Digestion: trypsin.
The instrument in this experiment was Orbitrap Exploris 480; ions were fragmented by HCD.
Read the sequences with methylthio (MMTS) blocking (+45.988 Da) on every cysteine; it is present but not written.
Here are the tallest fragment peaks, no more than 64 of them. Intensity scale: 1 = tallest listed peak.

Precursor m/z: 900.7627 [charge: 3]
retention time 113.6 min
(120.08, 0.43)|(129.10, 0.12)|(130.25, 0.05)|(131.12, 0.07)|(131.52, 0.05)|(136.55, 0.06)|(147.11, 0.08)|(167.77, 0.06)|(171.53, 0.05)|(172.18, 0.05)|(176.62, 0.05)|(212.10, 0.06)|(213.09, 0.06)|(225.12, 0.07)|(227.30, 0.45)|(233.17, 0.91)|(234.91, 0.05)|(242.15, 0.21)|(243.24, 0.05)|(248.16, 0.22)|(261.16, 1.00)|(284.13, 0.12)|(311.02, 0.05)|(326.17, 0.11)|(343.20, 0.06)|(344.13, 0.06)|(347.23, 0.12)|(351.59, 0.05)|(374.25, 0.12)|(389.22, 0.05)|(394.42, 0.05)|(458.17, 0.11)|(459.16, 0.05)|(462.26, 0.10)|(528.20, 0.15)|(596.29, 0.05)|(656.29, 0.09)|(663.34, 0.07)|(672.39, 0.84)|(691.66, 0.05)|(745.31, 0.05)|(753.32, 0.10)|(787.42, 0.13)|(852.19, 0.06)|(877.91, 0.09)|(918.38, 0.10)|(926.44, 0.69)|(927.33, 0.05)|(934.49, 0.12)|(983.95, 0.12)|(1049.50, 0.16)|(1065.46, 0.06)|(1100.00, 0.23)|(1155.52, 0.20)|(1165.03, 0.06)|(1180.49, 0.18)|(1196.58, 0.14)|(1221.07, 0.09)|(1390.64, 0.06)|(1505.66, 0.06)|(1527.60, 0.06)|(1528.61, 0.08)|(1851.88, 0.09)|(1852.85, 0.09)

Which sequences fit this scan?
LFIQTMDPADEDKFDFDPLDVTK
Certainty: very strong

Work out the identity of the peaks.
147.11 -> y1, 248.16 -> y2, 347.23 -> y3, 462.26 -> y4, 672.39 -> y6, 787.42 -> y7, 934.49 -> y8, 1196.58 -> y10, 877.91 -> y15 2+, 1851.88 -> y16, 926.44 -> y16 2+, 983.95 -> y17 2+, 1100.00 -> y19 2+, 261.16 -> b2, 374.25 -> b3, 129.10 -> y1-H2O, 1155.52 -> y20-NH3 2+, 233.17 -> a2, 213.09 -> int(DP), 242.15 -> int(IQ), 284.13 -> int(DPA), 326.17 -> int(DPL), 343.20 -> int(IQT), 344.13 -> int(MDP), 389.22 -> int(FIQ), 528.20 -> int(PADED), 656.29 -> int(PADEDK), 120.08 -> immonium F

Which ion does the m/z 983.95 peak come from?
m/z 983.95 is assigned as y17 2+, that is, the last 17 residues (DPADEDKFDFDPLDVTK), charge 2+.

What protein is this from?
Catalase-3 (CAT3, Q42547), residues 269 to 291 (not unique: other genes encoding it, 3).